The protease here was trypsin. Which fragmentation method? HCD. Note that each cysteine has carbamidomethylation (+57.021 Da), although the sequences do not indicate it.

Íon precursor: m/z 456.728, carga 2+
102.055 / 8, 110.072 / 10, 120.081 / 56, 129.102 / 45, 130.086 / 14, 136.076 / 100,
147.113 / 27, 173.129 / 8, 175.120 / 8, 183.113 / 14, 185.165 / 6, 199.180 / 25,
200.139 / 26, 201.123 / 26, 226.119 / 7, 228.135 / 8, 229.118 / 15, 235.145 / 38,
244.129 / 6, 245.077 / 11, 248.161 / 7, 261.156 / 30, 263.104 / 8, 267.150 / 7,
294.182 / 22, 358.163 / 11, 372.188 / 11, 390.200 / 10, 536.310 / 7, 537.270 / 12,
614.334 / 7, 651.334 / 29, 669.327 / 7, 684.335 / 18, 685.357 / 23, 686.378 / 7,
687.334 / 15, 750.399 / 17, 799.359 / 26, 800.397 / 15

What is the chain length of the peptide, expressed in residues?
Residue count: 7.

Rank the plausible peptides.
1. IDFFENK - confident

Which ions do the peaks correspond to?
- 147.113: y1
- 261.156: y2
- 390.200: y3
- 537.270: y4
- 684.335: y5
- 799.359: y6
- 229.118: b2
- 129.102: y1-H2O
- 130.086: y1-NH3
- 244.129: y2-NH3
- 372.188: y3-H2O
- 201.123: a2
- 102.055: immonium E
- 120.081: immonium F

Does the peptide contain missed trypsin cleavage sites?
No, none.